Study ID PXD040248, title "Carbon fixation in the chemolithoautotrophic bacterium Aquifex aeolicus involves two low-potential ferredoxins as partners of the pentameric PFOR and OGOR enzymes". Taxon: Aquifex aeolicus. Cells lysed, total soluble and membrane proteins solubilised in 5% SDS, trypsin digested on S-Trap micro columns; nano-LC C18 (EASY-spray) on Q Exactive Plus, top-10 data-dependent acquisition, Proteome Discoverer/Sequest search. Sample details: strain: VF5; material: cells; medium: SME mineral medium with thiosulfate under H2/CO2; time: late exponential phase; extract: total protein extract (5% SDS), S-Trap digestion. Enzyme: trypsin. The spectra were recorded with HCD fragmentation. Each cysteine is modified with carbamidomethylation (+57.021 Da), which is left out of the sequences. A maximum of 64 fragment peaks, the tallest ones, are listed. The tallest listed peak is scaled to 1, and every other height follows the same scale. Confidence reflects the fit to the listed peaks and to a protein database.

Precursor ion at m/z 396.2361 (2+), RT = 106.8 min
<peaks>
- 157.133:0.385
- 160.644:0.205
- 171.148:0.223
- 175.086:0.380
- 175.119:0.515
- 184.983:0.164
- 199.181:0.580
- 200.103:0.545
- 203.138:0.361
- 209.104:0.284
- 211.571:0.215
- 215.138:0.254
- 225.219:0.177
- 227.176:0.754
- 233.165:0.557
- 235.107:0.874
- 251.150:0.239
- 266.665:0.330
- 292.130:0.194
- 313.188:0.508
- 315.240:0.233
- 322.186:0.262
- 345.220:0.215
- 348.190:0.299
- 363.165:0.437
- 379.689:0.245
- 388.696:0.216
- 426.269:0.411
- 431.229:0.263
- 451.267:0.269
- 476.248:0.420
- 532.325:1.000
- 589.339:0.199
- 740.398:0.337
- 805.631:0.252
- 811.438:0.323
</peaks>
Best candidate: SFLQIAL (prob. 95%)
Calculated monoisotopic mass: 790.4589 Da
Intensity explained: 20%
Bond coverage: 4 of 6
From protein: HTH tetR-type domain-containing protein (aq_321, O66658)
Measured neutral mass: 790.458 Da
Termini: one end was not made by the enzyme
Order not fixed by the main ion series: S1-F2, A6-L7
Peak assignments:
ion	m/z
y2	203.14
b2	235.11
b3	348.19
b4	476.25
b5	589.34
y4-H2O	426.27